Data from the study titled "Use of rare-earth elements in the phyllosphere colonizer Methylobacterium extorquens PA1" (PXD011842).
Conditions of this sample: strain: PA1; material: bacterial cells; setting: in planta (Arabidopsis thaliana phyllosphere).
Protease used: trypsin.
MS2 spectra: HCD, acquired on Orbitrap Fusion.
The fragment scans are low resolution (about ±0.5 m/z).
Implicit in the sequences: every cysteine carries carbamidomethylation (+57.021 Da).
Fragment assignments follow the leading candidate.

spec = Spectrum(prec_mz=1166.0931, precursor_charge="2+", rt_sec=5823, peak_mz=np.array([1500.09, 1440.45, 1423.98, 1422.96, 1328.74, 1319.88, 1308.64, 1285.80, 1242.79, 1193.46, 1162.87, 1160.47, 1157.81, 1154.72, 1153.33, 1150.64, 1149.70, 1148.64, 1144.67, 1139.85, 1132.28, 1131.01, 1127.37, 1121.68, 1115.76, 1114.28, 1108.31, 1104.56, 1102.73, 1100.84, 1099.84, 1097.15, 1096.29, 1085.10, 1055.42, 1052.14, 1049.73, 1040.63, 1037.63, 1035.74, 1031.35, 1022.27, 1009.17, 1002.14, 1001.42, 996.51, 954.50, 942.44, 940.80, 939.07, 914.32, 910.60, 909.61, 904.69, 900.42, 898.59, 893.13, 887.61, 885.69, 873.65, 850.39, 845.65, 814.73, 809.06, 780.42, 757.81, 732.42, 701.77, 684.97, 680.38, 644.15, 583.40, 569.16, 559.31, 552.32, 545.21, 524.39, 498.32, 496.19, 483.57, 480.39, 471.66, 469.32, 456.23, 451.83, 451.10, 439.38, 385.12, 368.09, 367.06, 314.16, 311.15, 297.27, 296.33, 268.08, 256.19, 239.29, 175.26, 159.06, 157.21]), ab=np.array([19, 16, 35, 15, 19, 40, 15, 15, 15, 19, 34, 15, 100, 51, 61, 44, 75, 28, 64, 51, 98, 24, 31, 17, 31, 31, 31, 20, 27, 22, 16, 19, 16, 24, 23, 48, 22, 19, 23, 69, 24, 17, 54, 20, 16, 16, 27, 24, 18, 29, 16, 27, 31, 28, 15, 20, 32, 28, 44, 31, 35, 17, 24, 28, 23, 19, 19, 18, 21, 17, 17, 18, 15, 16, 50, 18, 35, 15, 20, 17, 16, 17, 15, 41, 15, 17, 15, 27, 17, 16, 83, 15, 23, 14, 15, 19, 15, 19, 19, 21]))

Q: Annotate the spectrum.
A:
| m/z | ion |
|---|---|
| 175.26 | y1 +R |
| 451.10 | y3 +FE |
| 552.32 | y4 +T |
| 680.38 | y5 +Q |
| 850.39 | y7 +AV |
| 1149.70 | y10 +LGE |
| 314.16 | b3 +IAE |
| 498.32 | b5 +IA |
| 569.16 | b6 +A |
| 909.61 | b10 |
| 996.51 | b11 +S |
| 480.39 | b5-H2O |
| 157.21 | a2 or y1-H2O |
| 1150.64 | y10 isotope |

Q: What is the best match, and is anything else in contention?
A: IAEIAAGPDASSVLGEAVQTFER
Reliability: secure, 98%

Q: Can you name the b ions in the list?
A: b3, b5, b6, b10 and b11.